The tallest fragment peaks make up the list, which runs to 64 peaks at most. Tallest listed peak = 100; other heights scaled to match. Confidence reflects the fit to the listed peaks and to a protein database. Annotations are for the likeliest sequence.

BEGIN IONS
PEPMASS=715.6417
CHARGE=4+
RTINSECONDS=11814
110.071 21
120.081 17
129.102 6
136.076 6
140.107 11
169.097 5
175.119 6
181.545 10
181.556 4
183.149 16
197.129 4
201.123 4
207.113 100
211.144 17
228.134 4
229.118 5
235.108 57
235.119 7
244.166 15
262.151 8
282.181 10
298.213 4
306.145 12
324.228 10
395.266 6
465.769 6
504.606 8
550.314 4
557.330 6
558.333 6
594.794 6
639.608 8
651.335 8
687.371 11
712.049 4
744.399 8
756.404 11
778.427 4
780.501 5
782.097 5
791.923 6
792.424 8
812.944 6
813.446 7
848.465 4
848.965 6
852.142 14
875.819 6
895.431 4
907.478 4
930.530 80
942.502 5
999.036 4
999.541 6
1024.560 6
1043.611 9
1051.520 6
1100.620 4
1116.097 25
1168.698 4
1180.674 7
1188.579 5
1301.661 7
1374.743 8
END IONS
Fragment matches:
- Imm-H, 110.071
- Imm-F, 120.081
- y1-H2O, 129.102
- Imm-Y, 136.076
- internal AP, 169.097
- internal PI-CO, 183.149
- internal EV-CO, 201.123
- a2, 207.113
- internal PI, 211.144
- internal EV, 229.118
- b2, 235.108
- internal PH, 235.119
- y2, 244.166
- internal API, 282.181
- internal IK[Propionyl], 298.213
- b3, 306.145
- internal PIL, 324.228
- internal APIL, 395.266
- y7++, 465.769
- y4, 557.330
- internal PYIK[Propionyl], 558.333
- internal PYIK[Propionyl]E, 687.371
- y17+++, 712.049
- y18+++, 744.399
- y19+++, 782.097
- y21+++, 852.142
- y22+++, 875.819
- y7, 930.530
- y15++, 942.502
- y16++, 999.036
- y16++ iso1, 999.541
- y8, 1043.611
- y18++, 1116.097
- y9, 1180.674
Peptide: SFAPILPHLAEEVFQHIPYIK[Propionyl]EPK
P(correct): 85%
Alternative assignments: other (15%)
Chemical formula: C138H207N31O35
Theoretical neutral mass: 2858.5371 Da
Intensity explained: 74%
Backbone bonds with an ion: 12 of 23
Protein's organism: Homo sapiens
Residues the ladder does not order: S1-F2, P4-I5, A10-Q15, P18-I20, K21-E22, P23-K24

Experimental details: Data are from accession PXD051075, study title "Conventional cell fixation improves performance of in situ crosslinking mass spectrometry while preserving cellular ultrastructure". The study covers Escherichia coli and Homo sapiens. Experimental condition: strain: A549; material: cells; treatment: no fixation; dose: 1 mM labeling reagent; time: 30 min labeling; medium: Ham's F-12K with 10% FBS. The protein sample was treated with trypsin for digestion. For these measurements the instrument was Orbitrap Eclipse and fragmentation was done by HCD.